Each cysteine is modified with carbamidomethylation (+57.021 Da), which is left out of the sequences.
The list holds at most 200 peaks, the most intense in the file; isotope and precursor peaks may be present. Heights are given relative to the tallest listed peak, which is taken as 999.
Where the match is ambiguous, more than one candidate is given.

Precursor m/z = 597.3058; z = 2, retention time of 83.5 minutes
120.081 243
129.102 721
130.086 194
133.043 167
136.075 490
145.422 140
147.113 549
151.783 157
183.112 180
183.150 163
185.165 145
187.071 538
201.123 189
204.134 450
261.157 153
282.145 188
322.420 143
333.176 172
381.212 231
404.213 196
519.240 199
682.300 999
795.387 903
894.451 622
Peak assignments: 129.102 = y1-H2O | 130.086 = y1-NH3 | 136.075 = immonium Y | 147.113 = y1 | 187.071 = b2 | 204.134 = y2 | 282.145 = b3-H2O | 333.176 = y3 | 381.212 = b4-H2O | 404.213 = y4 | 519.240 = y5 | 682.300 = y6 | 795.387 = y7 | 894.451 = y8
Top hit: EGIVLYDAEGK 0.99
Molecular formula: C53H84N12O19
Mass error: -0.4 ppm
Bond coverage: 9 of 10
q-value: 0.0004
Measured neutral mass: 1192.597 Da
Order not fixed by the main ion series: E1-G2

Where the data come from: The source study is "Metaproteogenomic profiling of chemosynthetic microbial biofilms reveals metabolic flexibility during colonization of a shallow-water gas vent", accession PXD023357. Sample details: organism: microbial mat metagenome (Epsilon- and Gammaproteobacteria); material: filamentous microbial biofilm; setting: shallow-water marine gas vent, about 3 m depth; extract: total protein, Laemmli buffer and urea, in-gel trypsin digest; method: label-free nanoLC-MS/MS, C18, Q Exactive HF, data-dependent acquisition. Digestion enzyme: trypsin.